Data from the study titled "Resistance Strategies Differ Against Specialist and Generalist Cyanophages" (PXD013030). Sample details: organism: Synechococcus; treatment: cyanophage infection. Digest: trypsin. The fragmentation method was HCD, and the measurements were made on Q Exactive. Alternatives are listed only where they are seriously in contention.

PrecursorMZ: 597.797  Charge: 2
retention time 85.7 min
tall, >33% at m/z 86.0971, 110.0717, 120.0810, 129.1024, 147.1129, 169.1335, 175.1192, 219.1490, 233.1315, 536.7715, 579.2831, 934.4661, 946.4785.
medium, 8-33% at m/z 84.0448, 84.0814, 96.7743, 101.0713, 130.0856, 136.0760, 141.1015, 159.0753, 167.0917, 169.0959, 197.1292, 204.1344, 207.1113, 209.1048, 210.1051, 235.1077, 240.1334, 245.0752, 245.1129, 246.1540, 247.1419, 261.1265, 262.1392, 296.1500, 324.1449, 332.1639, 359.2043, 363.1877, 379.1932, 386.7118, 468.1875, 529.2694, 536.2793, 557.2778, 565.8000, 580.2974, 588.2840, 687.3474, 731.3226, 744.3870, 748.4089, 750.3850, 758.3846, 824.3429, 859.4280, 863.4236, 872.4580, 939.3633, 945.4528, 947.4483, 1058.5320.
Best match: M[+15.9949]IADAMDKVGK (0.99)
Formula: C49H87N13O17S2; Monoisotopic mass: 1193.5784 Da; Bonds covered: 5 of 10; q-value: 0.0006; Neutral mass: 1193.579 Da; Order not shown by the fragments: M1-I2, A5-V9
Labelled peaks: imm. K-17 at 84.0814, imm. L/I at 86.0971, y1-18 at 129.1024, y1-17 at 130.0856, y1 at 147.1129, b2-64 at 197.1292, y2 at 204.1344, a2 at 233.1315, b2 at 261.1265, b3 at 332.1639, parent-64^2+ at 565.8000, y7 at 748.4089, y8 at 863.4236, y9 at 934.4661